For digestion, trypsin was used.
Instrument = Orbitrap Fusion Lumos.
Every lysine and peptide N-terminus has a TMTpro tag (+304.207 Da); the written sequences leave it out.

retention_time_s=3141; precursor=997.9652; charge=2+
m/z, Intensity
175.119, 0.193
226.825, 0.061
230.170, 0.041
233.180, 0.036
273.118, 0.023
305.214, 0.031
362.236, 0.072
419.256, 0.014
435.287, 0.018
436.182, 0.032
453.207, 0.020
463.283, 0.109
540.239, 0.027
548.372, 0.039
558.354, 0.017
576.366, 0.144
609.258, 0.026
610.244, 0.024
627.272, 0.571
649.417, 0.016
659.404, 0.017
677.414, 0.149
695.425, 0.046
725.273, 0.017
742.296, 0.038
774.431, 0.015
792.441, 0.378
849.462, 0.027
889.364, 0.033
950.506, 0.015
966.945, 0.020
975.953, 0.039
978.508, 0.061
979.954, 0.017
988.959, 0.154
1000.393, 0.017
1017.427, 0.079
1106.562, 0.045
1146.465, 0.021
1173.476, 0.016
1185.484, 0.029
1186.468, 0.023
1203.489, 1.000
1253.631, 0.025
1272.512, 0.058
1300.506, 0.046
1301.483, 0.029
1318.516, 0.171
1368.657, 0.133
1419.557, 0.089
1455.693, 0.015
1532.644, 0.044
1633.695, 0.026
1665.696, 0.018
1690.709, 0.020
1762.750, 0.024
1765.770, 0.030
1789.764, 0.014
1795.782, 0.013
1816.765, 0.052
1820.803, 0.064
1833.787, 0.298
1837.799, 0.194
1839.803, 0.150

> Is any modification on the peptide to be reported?
Yes, it is modified: deamidation on N5.

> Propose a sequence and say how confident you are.
GTLTN(+0.98)GEQFDSSYDR (near certain)

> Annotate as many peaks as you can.
ion	m/z
y10	1203.489
y5	627.272
b5	792.441
y1	175.119
y11	1318.516
prec-H2O 2+	988.959
b4	677.414
b3	576.366
b10	1368.657
b2	463.283
y12	1419.557
y8	1017.427
b1	362.236
b14	1820.803
b7	978.508
y11-H2O	1300.506
b8	1106.562
y13	1532.644
a3	548.372
y6	742.296
y7	889.364
y3-NH3	436.182
cleaved tag	305.214
y11-NH3	1301.483
y10-H2O	1185.484
b6	849.462
y4	540.239
y5-H2O	609.258
y14	1633.695
b9	1253.631
y5-NH3	610.244
y2-NH3	273.118
y10-NH3	1186.468
y9	1146.465
y3	453.207
a2	435.287
b4-H2O	659.404
y8-NH3	1000.393
y6-NH3	725.273
b3-H2O	558.354
a4	649.417
b11	1455.693
b5-H2O	774.431
a7	950.506

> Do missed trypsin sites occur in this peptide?
Count: 0.

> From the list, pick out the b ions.
b1, b2, b3, b4, b5, b6, b7, b8, b9, b10, b11 and b14.

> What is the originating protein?
Peptidyl-prolyl cis-trans isomerase (fkpA, Q6MK44), residues 147 to 161.

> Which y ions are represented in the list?
y1, y3, y4, y5, y6, y7, y8, y9, y10, y11, y12, y13 and y14.